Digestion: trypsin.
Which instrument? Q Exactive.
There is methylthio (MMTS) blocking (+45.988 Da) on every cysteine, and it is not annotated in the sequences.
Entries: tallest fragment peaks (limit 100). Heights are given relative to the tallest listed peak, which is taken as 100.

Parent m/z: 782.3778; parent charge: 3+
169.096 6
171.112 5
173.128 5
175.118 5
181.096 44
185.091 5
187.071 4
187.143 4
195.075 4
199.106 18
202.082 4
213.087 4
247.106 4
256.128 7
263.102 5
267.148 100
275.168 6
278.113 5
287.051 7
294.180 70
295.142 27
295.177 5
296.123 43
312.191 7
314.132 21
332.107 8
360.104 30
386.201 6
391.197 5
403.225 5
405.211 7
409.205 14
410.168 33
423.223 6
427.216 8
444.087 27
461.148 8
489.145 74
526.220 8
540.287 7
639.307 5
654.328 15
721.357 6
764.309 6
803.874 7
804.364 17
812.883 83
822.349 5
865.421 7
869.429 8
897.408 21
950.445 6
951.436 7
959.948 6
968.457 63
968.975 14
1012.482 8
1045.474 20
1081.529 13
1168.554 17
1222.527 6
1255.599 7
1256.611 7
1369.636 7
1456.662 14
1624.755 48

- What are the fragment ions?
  {"y2": 275.168, "y3": 403.225, "y4": 540.287, "y5": 654.328, "y7": 897.408, "y8": 968.457, "y9": 1081.529, "y10": 1168.554, "y11": 1255.599, "y12": 1369.636, "y13": 1456.662, "y15": 1624.755, "y15++": 812.883, "y16++": 869.429, "b2": 295.142, "b3": 410.168, "b6": 721.357, "y3-NH3": 386.201, "y8-H2O": 950.445, "y8-NH3": 951.436, "y15-H2O++": 803.874, "y15-NH3++": 804.364, "y18-NH3++": 959.948, "a2": 267.148, "int. PA": 169.096, "int. PT-CO": 171.112, "int. PT-H2O": 181.096, "int. DP-CO": 185.091, "int. PT": 199.106, "int. SN": 202.082, "int. DP": 213.087, "int. PAS": 256.128, "int. FD": 263.102, "int. PTL-H2O": 294.180, "int. DPT-H2O": 296.123, "int. PTL": 312.191, "int. DPT": 314.132, "int. DPTL": 427.216, "y11 13C": 1256.611}

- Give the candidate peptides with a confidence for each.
  * FFDPTLPASNSSIANENHQQK (prob. 99%)